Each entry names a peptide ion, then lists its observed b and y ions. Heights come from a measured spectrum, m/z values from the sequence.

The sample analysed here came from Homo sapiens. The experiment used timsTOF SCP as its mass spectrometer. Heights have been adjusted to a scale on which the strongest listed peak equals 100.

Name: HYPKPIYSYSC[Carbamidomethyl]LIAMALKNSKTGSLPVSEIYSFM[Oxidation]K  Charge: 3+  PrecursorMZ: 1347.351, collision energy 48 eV
301.130 (62) b2,
510.739 (7) y8^2,
528.249 (100) y4,
691.312 (53) y5,
933.439 (53) y7,
1209.624 (44) y22^2,
1416.708 (66) y12

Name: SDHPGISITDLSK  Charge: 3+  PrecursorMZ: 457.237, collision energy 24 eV
234.145 (5) y2,
282.155 (38) y5^2,
304.145 (20) b6^2,
338.697 (28) y6^2,
340.125 (36) b3,
347.229 (48) y3,
347.661 (24) b7^2,
382.213 (22) y7^2,
404.203 (27) b8^2,
454.727 (29) b9^2,
462.256 (96) y4,
494.199 (73) b5,
563.304 (63) y5,
607.283 (24) b6,
641.836 (24) y12^2,
676.388 (26) y6,
694.315 (100) b7,
763.420 (35) y7,
807.400 (12) b8,
933.525 (5) y9,
1023.474 (12) b10,
1030.578 (16) y10

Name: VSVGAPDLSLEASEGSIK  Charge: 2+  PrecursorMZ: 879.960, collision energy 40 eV
260.197 (35) y2,
343.198 (25) b4,
404.250 (17) y4,
414.235 (100) b5,
511.287 (7) b6,
533.293 (25) y5,
620.325 (20) y6,
626.314 (15) b7,
691.362 (26) y7,
739.398 (31) b8,
820.405 (25) y8,
826.430 (38) b9,
933.489 (19) y9,
1020.521 (21) y10,
1133.605 (25) y11,
1345.685 (16) y13

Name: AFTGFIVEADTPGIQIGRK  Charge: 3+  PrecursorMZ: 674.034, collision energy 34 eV
320.160 (30) b3,
360.235 (58) y3,
377.182 (35) b4,
434.772 (100) y8^2,
473.319 (42) y4,
485.296 (63) y9^2,
524.250 (58) b5,
542.809 (41) y10^2,
578.328 (37) y11^2,
601.378 (34) y5,
642.849 (70) y12^2,
692.383 (46) y13^2,
714.462 (30) y6,
736.403 (9) b7,
748.925 (31) y14^2,
771.484 (41) y7,
822.459 (20) y15^2,
850.970 (49) y16^2,
868.536 (32) y8,
901.494 (48) y17^2,
936.483 (7) b9,
969.584 (23) y9,
1155.648 (30) y11,
1284.691 (21) y12

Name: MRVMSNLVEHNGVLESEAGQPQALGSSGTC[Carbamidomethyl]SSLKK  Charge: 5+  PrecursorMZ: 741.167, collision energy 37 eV
416.712 (47) b7^2,
475.324 (35) y4,
484.247 (70) y9^2,
562.356 (38) y5,
605.290 (25) b5,
612.816 (67) y12^2,
648.335 (53) y13^2,
712.364 (51) y14^2,
719.333 (23) b6,
722.387 (26) y6,
734.363 (73) b13^2,
760.891 (85) y15^2,
832.417 (35) b7,
853.431 (100) y17^2,
880.456 (50) y8,
888.949 (52) y18^2,
931.485 (35) b8,
1054.520 (28) y10,
1111.541 (42) y11,
1197.587 (26) b10,
1224.625 (5) y12